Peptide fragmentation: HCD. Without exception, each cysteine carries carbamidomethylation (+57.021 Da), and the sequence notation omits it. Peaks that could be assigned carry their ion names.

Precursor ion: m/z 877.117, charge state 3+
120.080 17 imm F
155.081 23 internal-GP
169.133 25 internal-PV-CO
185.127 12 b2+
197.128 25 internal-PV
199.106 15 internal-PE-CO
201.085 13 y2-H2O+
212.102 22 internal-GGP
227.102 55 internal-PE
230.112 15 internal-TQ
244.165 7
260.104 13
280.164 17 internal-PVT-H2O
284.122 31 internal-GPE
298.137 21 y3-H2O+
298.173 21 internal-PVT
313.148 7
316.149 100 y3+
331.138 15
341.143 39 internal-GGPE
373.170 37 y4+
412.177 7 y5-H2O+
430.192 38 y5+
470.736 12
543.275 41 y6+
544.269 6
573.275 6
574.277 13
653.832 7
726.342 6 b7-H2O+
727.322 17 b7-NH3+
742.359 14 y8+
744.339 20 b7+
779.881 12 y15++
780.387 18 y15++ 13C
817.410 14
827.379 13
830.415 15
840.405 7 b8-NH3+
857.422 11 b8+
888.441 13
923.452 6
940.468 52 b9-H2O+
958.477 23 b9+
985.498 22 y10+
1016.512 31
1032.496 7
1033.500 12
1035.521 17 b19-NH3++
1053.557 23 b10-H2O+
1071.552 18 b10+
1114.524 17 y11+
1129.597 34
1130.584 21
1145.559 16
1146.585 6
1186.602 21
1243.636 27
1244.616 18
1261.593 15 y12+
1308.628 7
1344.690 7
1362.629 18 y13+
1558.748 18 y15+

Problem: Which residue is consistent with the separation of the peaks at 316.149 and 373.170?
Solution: Subtraction gives 57.021, which matches the residue mass of glycine (G) (57.021).

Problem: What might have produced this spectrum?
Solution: {"LATQSNEITIPVTFESRAQLGGPEA": 0.99}

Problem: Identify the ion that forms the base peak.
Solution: Peak m/z 316.149 -> y3+: the last 3 residues (PEA), charge 1+.

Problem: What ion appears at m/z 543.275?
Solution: The peak at m/z 543.275 is assigned to y6+, which represents the last 6 residues (LGGPEA), charge 1+.

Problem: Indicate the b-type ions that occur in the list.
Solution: b2, b7, b8, b9 and b10.